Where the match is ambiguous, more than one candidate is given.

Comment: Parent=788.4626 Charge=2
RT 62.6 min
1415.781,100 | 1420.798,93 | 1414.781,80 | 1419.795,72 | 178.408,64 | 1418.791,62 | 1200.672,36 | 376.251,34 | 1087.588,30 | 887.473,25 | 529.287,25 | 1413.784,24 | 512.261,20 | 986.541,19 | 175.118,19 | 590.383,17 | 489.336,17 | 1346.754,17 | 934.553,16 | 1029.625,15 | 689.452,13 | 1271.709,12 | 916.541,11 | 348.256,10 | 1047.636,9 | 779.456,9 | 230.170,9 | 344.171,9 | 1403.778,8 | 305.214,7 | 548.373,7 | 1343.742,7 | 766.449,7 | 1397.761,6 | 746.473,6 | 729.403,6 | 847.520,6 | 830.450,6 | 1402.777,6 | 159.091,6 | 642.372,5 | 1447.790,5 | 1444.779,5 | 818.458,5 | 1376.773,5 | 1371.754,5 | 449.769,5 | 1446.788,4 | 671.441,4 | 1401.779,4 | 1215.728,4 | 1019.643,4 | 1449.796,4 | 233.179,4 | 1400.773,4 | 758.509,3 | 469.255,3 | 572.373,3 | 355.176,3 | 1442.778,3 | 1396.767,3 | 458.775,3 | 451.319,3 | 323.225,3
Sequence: [TMTpro]-ALTVGTSIPAWR (confidence 99%)
PTMs: a TMTpro tag on the N-terminus; Mass error: +0.1 ppm; Share of listed intensity explained: 38%; Bond coverage: 10 of 11; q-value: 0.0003; Precursor neutral mass: 1574.911 Da; Order not fixed by the main ion series: P9-A10
Peak identities:
W immonium: 159.091
y1+: 175.118
whole tag: 305.214
y2-NH3+: 344.171
a1+: 348.256
int. PAW: 355.176
b1+: 376.251
b2+: 489.336
y4-NH3+: 512.261
y4+: 529.287
b3-H2O+: 572.373
b3+: 590.383
y5+: 642.372
b4-H2O+: 671.441
b4+: 689.452
y6+: 729.403
b5+: 746.473
prec-H2O++: 779.456
y7+: 830.450
b6+: 847.520
y8+: 887.473
b7-H2O+: 916.541
b7+: 934.553
y9+: 986.541
a8+: 1019.643
b8-H2O+: 1029.625
b8+: 1047.636
y10+: 1087.588
y11+: 1200.672
b10+: 1215.728

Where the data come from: Origin (species): Homo sapiens. Experimental condition: strain: HCT116; material: cell lysate; extract: soluble fraction after 48-58 °C heat gradient; multiplexed treatments: water control, O-acetyl-ADP-ribose, ADP-ribose, nicotinamide, NAD, AMP (1 mM each). Proteins were proteolysed with trypsin. MS instrument: Orbitrap Fusion Lumos | fragmentation: HCD.